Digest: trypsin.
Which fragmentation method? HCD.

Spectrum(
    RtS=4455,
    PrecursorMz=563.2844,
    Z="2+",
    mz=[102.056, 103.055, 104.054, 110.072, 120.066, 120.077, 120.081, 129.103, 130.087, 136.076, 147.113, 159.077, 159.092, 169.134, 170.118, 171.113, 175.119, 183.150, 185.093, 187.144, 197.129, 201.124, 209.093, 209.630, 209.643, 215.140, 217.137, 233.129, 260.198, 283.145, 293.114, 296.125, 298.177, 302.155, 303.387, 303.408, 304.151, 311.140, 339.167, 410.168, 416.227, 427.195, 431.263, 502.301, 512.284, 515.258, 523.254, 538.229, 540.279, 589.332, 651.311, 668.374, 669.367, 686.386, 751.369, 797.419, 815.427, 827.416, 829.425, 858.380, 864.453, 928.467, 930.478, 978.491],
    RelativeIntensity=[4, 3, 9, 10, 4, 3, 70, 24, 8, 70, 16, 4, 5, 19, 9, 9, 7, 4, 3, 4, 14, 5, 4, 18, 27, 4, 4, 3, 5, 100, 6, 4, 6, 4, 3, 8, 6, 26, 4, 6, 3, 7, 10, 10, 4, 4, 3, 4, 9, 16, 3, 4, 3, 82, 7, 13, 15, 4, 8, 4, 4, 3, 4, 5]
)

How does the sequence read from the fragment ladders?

Taking the precursor at m/z 563.2844 with its charge of 2+, we get a neutral mass of 1124.554 Da.

y ions read from the C-terminal end; the starting point is water plus a proton (19.018):
y1 147.113: +128.095 = K
y2 260.198: +113.085 = L/I
y4 431.263: +171.065 = maybe G + N; order not shown
y5 502.301: +71.038 = A
y6 589.332: +87.031 = S
y7 686.386: +97.054 = P
y8 815.427: +129.041 = E
y9 978.491: +163.064 = Y
From the last y ion up to MH+: 147.07 = F

Result: FYEPSA<gap 171.065>LK, incomplete where a mass is shown. Read L as L or I.

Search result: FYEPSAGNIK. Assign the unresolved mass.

171.065: GN, 171.064 by calculation
Peptide mass: 1124.550 Da (calculated).

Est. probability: 0.99
Peak annotations: 283.145: a2; 686.386: y7; 136.076: Y immonium; 120.081: F immonium; 311.140: b2; 129.103: y1-H2O; 147.113: y1; 589.332: y6; 815.427: y8; 797.419: y8-H2O; 502.301: y5; 431.263: y4; 540.279: int PSAGNI; 130.087: y1-NH3; 427.195: int PSAGN; 293.114: int YE; 978.491: y9; 260.198: y2; 102.056: E immonium; 159.077: int SA; 668.374: y7-H2O; 185.093: int PS